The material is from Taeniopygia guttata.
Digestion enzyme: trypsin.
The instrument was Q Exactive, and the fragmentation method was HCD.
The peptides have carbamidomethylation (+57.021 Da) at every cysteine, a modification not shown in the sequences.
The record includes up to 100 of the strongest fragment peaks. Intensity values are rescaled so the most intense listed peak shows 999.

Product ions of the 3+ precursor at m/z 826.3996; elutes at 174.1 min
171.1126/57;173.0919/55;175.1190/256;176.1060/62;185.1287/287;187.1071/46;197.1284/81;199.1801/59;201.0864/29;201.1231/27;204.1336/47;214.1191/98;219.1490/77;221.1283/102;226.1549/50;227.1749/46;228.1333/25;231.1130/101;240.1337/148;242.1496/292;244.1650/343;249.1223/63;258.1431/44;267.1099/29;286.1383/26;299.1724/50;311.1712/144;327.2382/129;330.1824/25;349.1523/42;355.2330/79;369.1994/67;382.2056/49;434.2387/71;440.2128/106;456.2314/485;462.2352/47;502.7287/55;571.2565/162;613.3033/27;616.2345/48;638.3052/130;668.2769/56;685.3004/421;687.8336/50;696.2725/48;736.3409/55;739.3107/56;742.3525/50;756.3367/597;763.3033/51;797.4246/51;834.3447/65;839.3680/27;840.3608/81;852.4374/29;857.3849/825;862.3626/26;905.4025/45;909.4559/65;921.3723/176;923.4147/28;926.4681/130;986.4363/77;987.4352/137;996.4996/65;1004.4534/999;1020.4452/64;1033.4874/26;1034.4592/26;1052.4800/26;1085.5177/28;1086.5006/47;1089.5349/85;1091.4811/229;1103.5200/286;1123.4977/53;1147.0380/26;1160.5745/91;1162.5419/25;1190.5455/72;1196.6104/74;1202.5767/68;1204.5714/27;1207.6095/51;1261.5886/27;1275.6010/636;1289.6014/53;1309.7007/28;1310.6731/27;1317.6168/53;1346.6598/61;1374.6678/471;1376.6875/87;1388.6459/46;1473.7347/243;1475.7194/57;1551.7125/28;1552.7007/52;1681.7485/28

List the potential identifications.
ALGLSAFHEYADVVFTANDSGHR - 99%

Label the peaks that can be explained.
171.11 is LG internal | 173.09 is TA internal | 175.12 is y1 | 185.13 is b2 | 201.12 is LS internal | 221.13 is FT-CO internal | 231.11 is FT-H2O internal | 240.13 is GLS-H2O internal | 242.15 is b3 | 249.12 is FT internal | 258.14 is GLS internal | 267.11 is HE internal | 286.14 is ADV internal | 327.24 is a4 | 355.23 is b4 | 369.20 is y3 | 456.23 is y4 | 502.73 is y9 2+ | 571.26 is y5 | 638.31 is b12 2+ | 668.28 is y6-NH3 | 685.30 is y6 | 687.83 is b13 2+ | 739.31 is y7-NH3 | 756.34 is y7 | 797.42 is b8 | 839.37 is y8-H2O | 840.36 is y8-NH3 | 857.38 is y8 | 926.47 is b9 | 986.44 is y9-H2O | 987.44 is y9-NH3 | 1004.45 is y9 | 1085.52 is y10-H2O | 1086.50 is y10-NH3 | 1089.53 is b10 | 1103.52 is y10 | 1147.04 is y21 2+ | 1160.57 is b11 | 1275.60 is b12 | 1317.62 is y12 | 1374.67 is b13 | 1388.65 is y13 | 1473.73 is b14 | 1551.71 is y14

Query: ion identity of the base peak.
The ion y9 accounts for m/z 1004.4534: the last 9 residues (FTANDSGHR), charge 1+.

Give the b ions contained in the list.
b2, b3, b4, b8, b9, b10, b11, b12, b13 and b14.

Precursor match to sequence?
We calculate m/z 826.3997, so the error is -0.1 ppm.

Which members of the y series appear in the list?
y1, y3, y4, y5, y6, y7, y8, y9, y10, y12, y13, y14 and y21.